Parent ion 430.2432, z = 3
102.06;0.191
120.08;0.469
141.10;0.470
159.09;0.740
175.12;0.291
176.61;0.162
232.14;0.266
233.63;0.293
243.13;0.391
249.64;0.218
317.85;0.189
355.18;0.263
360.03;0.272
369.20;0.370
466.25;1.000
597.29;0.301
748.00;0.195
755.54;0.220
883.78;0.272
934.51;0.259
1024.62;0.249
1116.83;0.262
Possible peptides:
1) PAWLELLPHGR [confident]
PTMs: none | Elemental formula: C61H93N17O14 | Mass error: -0.8 ppm | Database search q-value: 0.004 | From protein: Telomere length regulation protein TEL2 homolog (TELO2, Q9Y4R8) | Residues: 72-82 | Organism: Homo sapiens | Residues the ladder does not order: P1-W3, L4-E5
What each peak is: y(1) 175.12, y(2) 232.14, y(3) 369.20, y(4) 466.25, y(4)²⁺ 233.63, b(3) 355.18, b(5) 597.29, a(2) 141.10, internal LE 243.13, imm(E) 102.06, imm(W) 159.09

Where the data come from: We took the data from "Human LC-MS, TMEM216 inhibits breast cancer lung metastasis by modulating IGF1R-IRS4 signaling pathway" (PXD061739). The sample is from Homo sapiens. Recorded for this sample: strain: 293FT; material: cells; genotype: Flag-TMEM216 expression; treatment: Flag pull-down, bait TMEM216; extract: anti-Flag affinity eluate, SDS-PAGE gel band. Enzymatic digestion was performed using trypsin. The measurements used Q Exactive as the mass spectrometer and HCD for fragmentation.